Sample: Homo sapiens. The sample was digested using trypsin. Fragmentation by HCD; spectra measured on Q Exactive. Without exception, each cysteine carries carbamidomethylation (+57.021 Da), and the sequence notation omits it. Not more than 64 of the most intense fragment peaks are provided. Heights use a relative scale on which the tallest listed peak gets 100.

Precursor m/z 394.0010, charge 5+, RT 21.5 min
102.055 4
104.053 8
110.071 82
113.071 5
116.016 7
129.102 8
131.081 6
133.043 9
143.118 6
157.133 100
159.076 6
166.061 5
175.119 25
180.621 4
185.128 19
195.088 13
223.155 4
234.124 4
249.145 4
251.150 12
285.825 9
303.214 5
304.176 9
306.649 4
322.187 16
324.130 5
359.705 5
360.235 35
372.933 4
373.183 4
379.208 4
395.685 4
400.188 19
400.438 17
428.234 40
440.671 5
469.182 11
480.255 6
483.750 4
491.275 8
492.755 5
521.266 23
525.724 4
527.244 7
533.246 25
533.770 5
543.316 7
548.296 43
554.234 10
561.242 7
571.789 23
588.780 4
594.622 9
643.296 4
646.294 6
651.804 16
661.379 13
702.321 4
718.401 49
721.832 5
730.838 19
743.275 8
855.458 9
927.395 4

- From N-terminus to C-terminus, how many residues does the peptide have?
  Residues: 19.

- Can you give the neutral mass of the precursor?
  The expression (m/z − 1.00728) × 5 evaluates to 1964.969 Da.

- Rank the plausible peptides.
  ALALHGTCTGEHGIGMGKR
Chance of being right: 99%

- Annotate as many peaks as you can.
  [(102.055, "imm(E)"), (104.053, "imm(M)"), (110.071, "imm(H)"), (131.081, "internal GT-CO"), (133.043, "imm(C(cam))"), (157.133, "a2"), (159.076, "internal GT"), (175.119, "y1"), (180.621, "y3^2"), (185.128, "b2"), (195.088, "internal HG"), (223.155, "internal LH-CO"), (251.150, "internal LH"), (285.825, "y8^3"), (303.214, "y2"), (322.187, "internal ALH"), (324.130, "internal GEH"), (359.705, "y7^2"), (360.235, "y3"), (379.208, "internal ALHG"), (428.234, "y8^2"), (483.750, "y9-H2O^2"), (491.275, "y4"), (492.755, "y9^2"), (521.266, "y10^2"), (533.246, "y15^3"), (548.296, "y5"), (571.789, "y11^2"), (594.622, "y17^3"), (643.296, "y12-NH3^2"), (651.804, "y12^2"), (661.379, "y6"), (718.401, "y7"), (721.832, "y14-H2O^2"), (730.838, "y14^2"), (855.458, "y8")]

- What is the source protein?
  Probable D-lactate dehydrogenase, mitochondrial (LDHD, Q86WU2), residues 455 to 473.

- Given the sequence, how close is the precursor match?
  By calculation the m/z is 394.0007, which means an error of +0.7 ppm.

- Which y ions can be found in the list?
  y1, y2, y3, y4, y5, y6, y7, y8, y9, y10, y11, y12, y14, y15 and y17.